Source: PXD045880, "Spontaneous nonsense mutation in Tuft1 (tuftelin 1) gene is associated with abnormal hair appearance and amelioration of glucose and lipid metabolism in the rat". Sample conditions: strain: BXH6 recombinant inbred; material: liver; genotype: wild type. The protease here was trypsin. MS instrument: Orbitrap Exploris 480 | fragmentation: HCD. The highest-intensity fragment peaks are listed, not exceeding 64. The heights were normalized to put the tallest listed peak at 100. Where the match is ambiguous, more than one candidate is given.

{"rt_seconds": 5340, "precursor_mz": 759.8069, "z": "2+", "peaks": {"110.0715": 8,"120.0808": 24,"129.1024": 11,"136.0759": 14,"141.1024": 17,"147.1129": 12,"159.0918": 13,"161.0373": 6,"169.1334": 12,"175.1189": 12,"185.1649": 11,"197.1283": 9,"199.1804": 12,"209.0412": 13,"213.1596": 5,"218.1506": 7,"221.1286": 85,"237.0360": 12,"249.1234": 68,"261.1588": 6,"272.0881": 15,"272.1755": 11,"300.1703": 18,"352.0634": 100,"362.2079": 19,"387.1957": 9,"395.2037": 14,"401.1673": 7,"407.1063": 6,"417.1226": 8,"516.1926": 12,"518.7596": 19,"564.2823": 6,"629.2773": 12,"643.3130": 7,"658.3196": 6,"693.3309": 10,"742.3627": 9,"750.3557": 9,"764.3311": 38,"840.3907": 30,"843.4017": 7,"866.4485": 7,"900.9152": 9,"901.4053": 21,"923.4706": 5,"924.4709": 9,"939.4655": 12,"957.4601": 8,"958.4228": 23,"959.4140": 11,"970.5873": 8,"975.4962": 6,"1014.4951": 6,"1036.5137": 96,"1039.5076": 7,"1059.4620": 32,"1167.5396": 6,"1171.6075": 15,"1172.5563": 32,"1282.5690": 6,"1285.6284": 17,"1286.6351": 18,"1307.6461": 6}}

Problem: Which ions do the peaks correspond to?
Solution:
147.1129 y1
564.2823 y5
693.3309 y6
840.3907 y7
939.4655 y8
1036.5137 y9
518.7596 y9(2+)
1167.5396 y10
1282.5690 y11
237.0360 b2
352.0634 b3
129.1024 y1-H2O
209.0412 a2
658.3196 PVFENA internal
120.0808 F immonium

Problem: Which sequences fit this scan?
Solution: SC[+45.9877]DMPVFENAMTK, 0.99

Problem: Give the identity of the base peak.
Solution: That peak, m/z 352.0634, is b3: the first 3 residues (SCD), charge 1+.